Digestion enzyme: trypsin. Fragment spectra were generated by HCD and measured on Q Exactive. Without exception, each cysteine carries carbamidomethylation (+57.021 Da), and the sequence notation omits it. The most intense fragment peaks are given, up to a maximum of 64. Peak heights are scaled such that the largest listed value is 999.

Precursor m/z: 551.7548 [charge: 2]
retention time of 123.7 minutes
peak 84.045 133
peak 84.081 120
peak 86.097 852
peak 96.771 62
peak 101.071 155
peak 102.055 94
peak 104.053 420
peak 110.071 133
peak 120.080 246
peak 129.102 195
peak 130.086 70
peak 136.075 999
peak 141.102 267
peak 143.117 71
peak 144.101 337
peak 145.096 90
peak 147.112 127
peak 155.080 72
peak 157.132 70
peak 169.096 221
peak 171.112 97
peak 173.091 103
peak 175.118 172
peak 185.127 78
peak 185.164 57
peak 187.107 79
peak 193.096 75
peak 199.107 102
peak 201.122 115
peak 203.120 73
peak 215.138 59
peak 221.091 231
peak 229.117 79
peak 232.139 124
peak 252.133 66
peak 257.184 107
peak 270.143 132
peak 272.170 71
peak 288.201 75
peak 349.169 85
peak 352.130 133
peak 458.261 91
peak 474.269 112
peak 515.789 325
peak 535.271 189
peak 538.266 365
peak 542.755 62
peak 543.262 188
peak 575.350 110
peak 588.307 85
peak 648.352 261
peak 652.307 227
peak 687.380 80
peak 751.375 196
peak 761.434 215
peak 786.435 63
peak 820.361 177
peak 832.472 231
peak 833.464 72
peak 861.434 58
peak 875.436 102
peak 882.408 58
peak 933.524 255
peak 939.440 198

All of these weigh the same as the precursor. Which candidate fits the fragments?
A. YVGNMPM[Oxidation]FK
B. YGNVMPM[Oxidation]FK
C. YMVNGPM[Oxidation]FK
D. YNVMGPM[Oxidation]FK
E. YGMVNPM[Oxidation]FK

E, i.e. YGMVNPM[Oxidation]FK. b and y ions matched in the spectrum: 3 for A, 5 for B, 3 for C, 3 for D and 8 for E.

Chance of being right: 0.99
Peak labels: immonium K-NH3 (84.081) | immonium M (104.053) | immonium F (120.080) | y1-H2O (129.102) | y1-NH3 (130.086) | immonium Y (136.075) | y1 (147.112) | a2 (193.096) | b2 (221.091) | b3 (352.130) | y4-CH4SO (474.269) | y4 (538.266) | y5-CH4SO (588.307) | y5 (652.307) | y6-CH4SO (687.380) | y6 (751.375) | y8-CH4SO (875.436) | y7 (882.408) | y8 (939.440)
Likely also present: APTALLSVSDK, 2+, precursor 551.31. Ions: b2 (169.096) | b3 (270.143) | y3 (349.169) | y5 (535.271) | y6 (648.352) | y7 (761.434) | y8 (832.472) | y9 (933.524)